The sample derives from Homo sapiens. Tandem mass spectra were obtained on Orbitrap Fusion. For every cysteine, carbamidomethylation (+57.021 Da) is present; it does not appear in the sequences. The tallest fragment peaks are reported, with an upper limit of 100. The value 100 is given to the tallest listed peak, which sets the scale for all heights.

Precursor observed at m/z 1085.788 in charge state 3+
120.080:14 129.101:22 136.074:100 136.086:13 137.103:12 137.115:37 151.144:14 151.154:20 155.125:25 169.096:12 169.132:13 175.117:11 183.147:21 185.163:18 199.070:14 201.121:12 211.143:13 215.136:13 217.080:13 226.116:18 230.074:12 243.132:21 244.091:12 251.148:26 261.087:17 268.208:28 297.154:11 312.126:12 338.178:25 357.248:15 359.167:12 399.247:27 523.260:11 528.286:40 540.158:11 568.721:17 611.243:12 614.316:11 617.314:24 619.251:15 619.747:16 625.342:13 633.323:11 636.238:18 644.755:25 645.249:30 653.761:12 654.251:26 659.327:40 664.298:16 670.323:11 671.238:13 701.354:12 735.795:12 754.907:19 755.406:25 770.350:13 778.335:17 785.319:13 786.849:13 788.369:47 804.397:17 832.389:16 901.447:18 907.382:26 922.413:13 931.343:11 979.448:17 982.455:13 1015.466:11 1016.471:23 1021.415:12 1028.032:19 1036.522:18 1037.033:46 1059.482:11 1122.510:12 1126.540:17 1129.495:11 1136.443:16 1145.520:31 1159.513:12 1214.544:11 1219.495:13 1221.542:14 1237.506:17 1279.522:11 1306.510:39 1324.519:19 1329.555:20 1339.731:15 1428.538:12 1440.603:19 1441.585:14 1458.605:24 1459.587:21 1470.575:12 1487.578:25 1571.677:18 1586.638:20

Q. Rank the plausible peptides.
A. HLSPNDNENDTSYVIES[+79.9663]DEDLEMEMLK[+8.0142]
Estimated probability: 99%

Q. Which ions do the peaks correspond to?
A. y1+ +K[+8.0142] at 155.125, y2+ +L at 268.208, y3+ +M at 399.247, y4+ +E at 528.286, y5+ +M at 659.327, y6+ +E at 788.369, y7+ +L at 901.447, y8+ +D at 1016.471, y9+ +E at 1145.520, y24++ at 1459.587, b2+ +HL at 251.148, b3+ +S at 338.178, b6+ +PND at 664.298, b7+ +N at 778.335, b8+ +E at 907.382, b9+ +N at 1021.415, b10+ +D at 1136.443, b10++ at 568.721, b11+ +T at 1237.506, b11++ at 619.251, b12+ +S at 1324.519, b13+ +Y at 1487.578, b14+ +V at 1586.638, y1-H2O+ at 137.115, y6-H2O+ at 770.350, y11-H3PO4+ at 1329.555, y12-H3PO4+ at 1458.605, y13-H3PO4+ at 1571.677, b11-H2O+ at 1219.495, b12-H2O+ at 1306.510, b12-H2O++ at 653.761, b12-NH3++ at 654.251, b13-NH3+ at 1470.575, b13-NH3++ at 735.795, b14-NH3++ at 785.319, int DT-H2O at 199.070, int LS at 201.121, int IE-CO at 215.136, int DT at 217.080, int ND at 230.074, int IE at 243.132, int NE at 244.091, int EM at 261.087, Imm-Y at 136.074, b11++ iso1 at 619.747